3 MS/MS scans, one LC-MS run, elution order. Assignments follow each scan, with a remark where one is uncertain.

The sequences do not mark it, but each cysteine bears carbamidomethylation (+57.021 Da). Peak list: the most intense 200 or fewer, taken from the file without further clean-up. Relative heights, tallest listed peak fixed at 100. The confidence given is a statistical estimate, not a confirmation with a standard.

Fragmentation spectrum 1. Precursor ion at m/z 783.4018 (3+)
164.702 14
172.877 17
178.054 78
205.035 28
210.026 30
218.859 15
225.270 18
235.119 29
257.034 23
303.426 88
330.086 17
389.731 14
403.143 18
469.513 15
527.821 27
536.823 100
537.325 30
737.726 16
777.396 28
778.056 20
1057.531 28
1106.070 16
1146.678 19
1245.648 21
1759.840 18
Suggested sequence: HPGSFDIVHIKDSQGHVFATR (60%)
Ion assignments:
| m/z | ion |
|---|---|
| 1245.648 | y11 |
| 1057.531 | y19++ |
| 1106.070 | y20++ |
| 235.119 | b2 |
| 777.396 | p-H2O+++ |

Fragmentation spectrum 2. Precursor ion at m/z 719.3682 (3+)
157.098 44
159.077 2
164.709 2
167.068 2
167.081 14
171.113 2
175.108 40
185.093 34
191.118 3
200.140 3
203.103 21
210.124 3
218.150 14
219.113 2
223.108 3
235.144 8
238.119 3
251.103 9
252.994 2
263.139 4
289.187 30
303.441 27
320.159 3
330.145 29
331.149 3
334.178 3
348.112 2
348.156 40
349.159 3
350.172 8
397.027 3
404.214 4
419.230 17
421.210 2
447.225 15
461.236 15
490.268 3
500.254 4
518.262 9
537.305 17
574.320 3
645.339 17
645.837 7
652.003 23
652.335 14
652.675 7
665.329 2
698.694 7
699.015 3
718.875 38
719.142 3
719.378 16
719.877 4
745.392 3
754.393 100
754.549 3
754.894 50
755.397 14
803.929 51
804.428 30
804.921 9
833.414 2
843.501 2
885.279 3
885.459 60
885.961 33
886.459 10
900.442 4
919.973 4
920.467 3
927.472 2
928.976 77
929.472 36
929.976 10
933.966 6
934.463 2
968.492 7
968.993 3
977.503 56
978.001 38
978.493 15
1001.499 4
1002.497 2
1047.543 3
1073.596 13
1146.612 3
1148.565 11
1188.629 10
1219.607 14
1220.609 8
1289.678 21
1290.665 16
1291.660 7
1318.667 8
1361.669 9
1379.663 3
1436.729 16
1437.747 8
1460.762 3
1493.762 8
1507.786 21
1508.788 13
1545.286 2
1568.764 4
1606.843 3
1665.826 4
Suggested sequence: TTPSYVAFTESERLIGDAAK (99%)
Modifications: none
Formula: C95H150N24O33
Backbone bonds with an ion: 14 of 19
Protein's organism: Drosophila virilis
Order not shown by the fragments: E10-E12, R13-L14, A19-K20
Ion assignments:
| m/z | ion |
|---|---|
| 218.150 | y2 |
| 289.187 | y3 |
| 404.214 | y4 |
| 461.236 | y5 |
| 574.320 | y6 |
| 843.501 | y8 |
| 1188.629 | y11 |
| 1289.678 | y12 |
| 645.339 | y12++ |
| 1436.729 | y13 |
| 1507.786 | y14 |
| 754.393 | y14++ |
| 1606.843 | y15 |
| 803.929 | y15++ |
| 885.459 | y16++ |
| 928.976 | y17++ |
| 977.503 | y18++ |
| 652.003 | y18+++ |
| 203.103 | b2 |
| 200.140 | y2-H2O |
| 745.392 | y14-H2O++ |
| 919.973 | y17-H2O++ |
| 968.492 | y18-H2O++ |
| 185.093 | b2-H2O |
| 175.108 | a2 |
| 171.113 | int VA |
| 191.118 | int AF-CO |
| 219.113 | int AF |
| 223.108 | int SY-CO |
| 235.144 | int YV-CO |
| 251.103 | int SY |
| 263.139 | int YV |
| 320.159 | int AFT |
| 330.145 | int PSY-H2O |
| 334.178 | int YVA |
| 348.156 | int PSY |
| 350.172 | int SYV |
| 419.230 | int VAFT |
| 421.210 | int SYVA |
| 447.225 | int PSYV |
| 518.262 | int PSYVA |
| 665.329 | int PSYVAF |
| 331.149 | int PSY-H2O isotope |
| 349.159 | int PSY isotope |
| 645.837 | y12++ isotope |
| 652.335 | y18+++ isotope |
| 652.675 | y18+++ 2nd isotope |
| 754.894 | y14++ isotope |
| 755.397 | y14++ 2nd isotope |
| 804.428 | y15++ isotope |
| 885.961 | y16++ isotope |
| 886.459 | y16++ 2nd isotope |
| 920.467 | y17-H2O++ isotope |
| 929.472 | y17++ isotope |
| 929.976 | y17++ 2nd isotope |
| 968.993 | y18-H2O++ isotope |
| 978.001 | y18++ isotope |
| 1508.788 | y14 isotope |

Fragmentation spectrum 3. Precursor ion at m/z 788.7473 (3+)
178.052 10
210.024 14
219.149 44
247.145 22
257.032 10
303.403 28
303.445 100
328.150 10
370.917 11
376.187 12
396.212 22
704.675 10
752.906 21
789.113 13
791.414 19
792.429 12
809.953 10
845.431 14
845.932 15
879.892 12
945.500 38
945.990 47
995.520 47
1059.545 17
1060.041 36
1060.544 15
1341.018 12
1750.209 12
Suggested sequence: VFEVSLADLQKDIDPERSFR (90%)
Modifications: none
Formula: C105H166N28O34
Backbone bonds with an ion: 4 of 19
Protein's organism: Drosophila virilis
Order not shown by the fragments: V1-F2, V4-L6, A7-D14, P15-R20
Ion assignments:
| m/z | ion |
|---|---|
| 791.414 | y6 |
| 396.212 | y6++ |
| 845.431 | y14++ |
| 1059.545 | y18++ |
| 247.145 | b2 |
| 376.187 | b3 |
| 219.149 | a2 |
| 845.932 | y14++ isotope |
| 1060.041 | y18++ isotope |
| 1060.544 | y18++ 2nd isotope |

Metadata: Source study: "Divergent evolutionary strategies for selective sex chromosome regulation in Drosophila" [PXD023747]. Organism of origin: Drosophila virilis. The study asks how the dosage compensation complex selects X-chromosome binding sites in Drosophila virilis compared with D. melanogaster. FLAG-tagged virilis MSL2 was affinity-purified and its interacting proteins identified by label-free mass spectrometry against FLAG-only control pull-downs, with 4 biological replicates each. FLAG pull-down; on-bead trypsin digestion, reduction, alkylation, desalting; Ultimate 3000 nanoLC, 15 cm ReproSil C18-AQ column, 50-min acetonitrile gradient; Q Exactive HF, data-dependent top-10 acquisition, label-free. Sample conditions: treatment: FLAG pull-down of MSL2vir-FLAG; extract: anti-FLAG affinity purification, on-bead tryptic digest. The enzyme used for digestion was trypsin. Acquired on Q Exactive HF with HCD.